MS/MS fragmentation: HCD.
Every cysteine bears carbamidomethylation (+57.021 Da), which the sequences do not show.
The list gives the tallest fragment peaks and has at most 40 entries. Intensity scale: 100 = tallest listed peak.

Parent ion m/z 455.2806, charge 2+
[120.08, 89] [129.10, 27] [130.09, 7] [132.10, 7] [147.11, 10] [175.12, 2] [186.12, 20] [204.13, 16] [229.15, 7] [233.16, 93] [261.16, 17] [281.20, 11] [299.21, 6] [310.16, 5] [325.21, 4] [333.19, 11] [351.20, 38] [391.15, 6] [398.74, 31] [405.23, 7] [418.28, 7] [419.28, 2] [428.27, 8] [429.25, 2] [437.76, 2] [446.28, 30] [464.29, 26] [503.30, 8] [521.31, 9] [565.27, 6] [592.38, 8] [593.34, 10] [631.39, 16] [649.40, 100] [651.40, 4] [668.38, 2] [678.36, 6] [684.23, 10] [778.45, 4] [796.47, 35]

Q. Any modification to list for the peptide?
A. None.

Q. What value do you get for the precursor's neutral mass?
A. 908.547 Da, which is the difference m/z − 1.00728 multiplied by 2.

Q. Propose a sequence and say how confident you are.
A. LFKGLFGK 0.99

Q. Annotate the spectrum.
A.
- 147.11: y1
- 204.13: y2
- 351.20: y3
- 464.29: y4
- 521.31: y5
- 649.40: y6
- 325.21: y6(2+)
- 796.47: y7
- 398.74: y7(2+)
- 261.16: b2
- 446.28: b4
- 129.10: y1-H2O
- 130.09: y1-NH3
- 186.12: y2-H2O
- 333.19: y3-H2O
- 428.27: b4-H2O
- 429.25: b4-NH3
- 233.16: a2
- 418.28: a4
- 299.21: internal KGL
- 120.08: F immonium

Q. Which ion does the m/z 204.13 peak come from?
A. m/z 204.13 is labelled y2, which refers to the last 2 residues (GK), charge 1+.

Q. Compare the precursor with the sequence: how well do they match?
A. Calculated m/z 455.2815 implies an error of -1.9 ppm.